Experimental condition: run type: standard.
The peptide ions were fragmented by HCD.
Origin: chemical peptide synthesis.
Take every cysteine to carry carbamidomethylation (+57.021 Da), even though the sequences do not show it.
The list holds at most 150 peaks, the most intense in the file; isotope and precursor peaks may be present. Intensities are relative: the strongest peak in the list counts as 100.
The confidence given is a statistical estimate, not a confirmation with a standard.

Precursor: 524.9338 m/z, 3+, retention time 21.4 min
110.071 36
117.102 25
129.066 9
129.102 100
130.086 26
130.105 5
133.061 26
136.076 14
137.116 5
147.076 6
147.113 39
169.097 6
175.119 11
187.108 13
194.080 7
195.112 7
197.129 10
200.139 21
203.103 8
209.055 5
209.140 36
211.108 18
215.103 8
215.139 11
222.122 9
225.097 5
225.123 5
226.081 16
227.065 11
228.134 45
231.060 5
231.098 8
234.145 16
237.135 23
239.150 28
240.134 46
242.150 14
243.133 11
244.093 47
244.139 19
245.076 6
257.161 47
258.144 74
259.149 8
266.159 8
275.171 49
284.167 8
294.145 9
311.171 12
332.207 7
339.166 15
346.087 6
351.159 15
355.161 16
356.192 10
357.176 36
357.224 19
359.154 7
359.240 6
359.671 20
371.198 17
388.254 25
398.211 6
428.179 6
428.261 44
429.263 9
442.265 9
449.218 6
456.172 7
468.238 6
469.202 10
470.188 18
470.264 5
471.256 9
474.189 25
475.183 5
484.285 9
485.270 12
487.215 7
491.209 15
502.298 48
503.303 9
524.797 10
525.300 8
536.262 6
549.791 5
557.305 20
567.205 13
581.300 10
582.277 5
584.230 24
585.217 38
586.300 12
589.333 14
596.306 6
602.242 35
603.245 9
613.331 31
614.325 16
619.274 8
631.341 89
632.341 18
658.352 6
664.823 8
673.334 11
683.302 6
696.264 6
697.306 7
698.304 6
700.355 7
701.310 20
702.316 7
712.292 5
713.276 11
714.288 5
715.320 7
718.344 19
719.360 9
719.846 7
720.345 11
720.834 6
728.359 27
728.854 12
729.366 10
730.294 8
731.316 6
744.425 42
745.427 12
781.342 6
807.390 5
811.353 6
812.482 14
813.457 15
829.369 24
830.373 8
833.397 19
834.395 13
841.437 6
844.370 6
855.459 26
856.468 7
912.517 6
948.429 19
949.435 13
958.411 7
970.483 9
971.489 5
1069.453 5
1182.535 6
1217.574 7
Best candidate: VQKDDDQLENIQK
Est. probability: 99%
Modified residues: none | Calculated monoisotopic mass: 1571.7791 Da | Precursor mass error: +0.3 ppm | Explained intensity: 43% | Precursor neutral mass: 1571.780 Da | Order not shown by the fragments: V1-Q2
Peak identities:
y1-H2O	129.102
y5	631.341
y2-NH3	258.144
y2	275.171
y4	502.298
y2-H2O	257.161
b2	228.134
y6	744.425
y1	147.113
DQL internal	357.176
y5-H2O	613.331
y12-H2O(2+)	728.359
y1-NH3	130.086
y7-NH3	855.459
y3	388.254
b7	829.369
a2	200.139
b6	701.310
y5 isotope	632.341
b2-NH3	211.108
b6(2+)	351.159
y6 isotope	745.427
y12-H2O(2+) isotope	728.854
y4-NH3	485.270
y11(2+)	673.334
NIQ internal	356.192
y8-NH3	970.483
b4	471.256
y4-H2O	484.285
y4 isotope	503.303
y2-NH3 isotope	259.149
b7 isotope	830.373
y11-NH3(2+)	664.823
KDD internal	359.154
y7-NH3 isotope	856.468
QKDD internal	487.215
y10	1217.574
b6 isotope	702.316
DDD internal	346.087
b7-H2O	811.353
b6-H2O	683.302
LENI internal	470.264
y1-H2O isotope	130.105
y8-NH3 isotope	971.489